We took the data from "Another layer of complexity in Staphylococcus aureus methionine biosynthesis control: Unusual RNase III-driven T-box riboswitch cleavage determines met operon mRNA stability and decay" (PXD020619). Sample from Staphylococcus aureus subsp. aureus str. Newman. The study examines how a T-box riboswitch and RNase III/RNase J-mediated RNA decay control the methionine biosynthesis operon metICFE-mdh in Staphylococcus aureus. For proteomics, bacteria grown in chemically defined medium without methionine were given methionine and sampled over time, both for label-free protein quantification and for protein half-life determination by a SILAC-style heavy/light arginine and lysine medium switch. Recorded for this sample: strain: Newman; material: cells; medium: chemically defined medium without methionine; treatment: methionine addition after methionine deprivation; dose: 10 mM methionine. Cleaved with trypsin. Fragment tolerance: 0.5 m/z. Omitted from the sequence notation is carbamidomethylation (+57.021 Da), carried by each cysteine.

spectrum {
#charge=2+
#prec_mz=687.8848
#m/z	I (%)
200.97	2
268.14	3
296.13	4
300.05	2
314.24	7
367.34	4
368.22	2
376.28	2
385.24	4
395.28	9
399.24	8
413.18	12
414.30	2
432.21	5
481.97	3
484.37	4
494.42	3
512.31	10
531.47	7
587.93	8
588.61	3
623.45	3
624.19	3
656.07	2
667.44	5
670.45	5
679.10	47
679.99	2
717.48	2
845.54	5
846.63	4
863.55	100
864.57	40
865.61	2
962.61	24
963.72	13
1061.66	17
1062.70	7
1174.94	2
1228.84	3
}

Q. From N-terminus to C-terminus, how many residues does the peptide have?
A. The peptide has 12 residues.

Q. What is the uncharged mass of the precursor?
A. Computed: 1373.755 Da. Method: (m/z − 1.00728) × 2.

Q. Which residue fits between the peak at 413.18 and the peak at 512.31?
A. Difference 99.13, in line with valine (V) (residue mass 99.07).

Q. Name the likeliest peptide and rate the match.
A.
* EAIVVPVYKNDK, firm

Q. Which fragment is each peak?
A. 296.13 b3-H2O, 314.24 b3, 376.28 y3, 385.24 a4, 395.28 b4-H2O, 413.18 b4, 414.30 b4 M+1, 432.21 y7++, 481.97 y8++, 484.37 a5, 494.42 b5-H2O, 512.31 b5, 531.47 y9++, 587.93 y10++, 623.45 y11++, 667.44 y5, 679.10 parent-H2O++, 845.54 y7-H2O, 863.55 y7, 864.57 y7 M+1, 962.61 y8, 963.72 y8 M+1, 1061.66 y9, 1062.70 y9 M+1

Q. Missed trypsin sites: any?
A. The sequence shows 1: after K9.

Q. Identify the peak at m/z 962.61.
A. What appears at m/z 962.61 is y8, namely the last 8 residues (VPVYKNDK), charge 1+.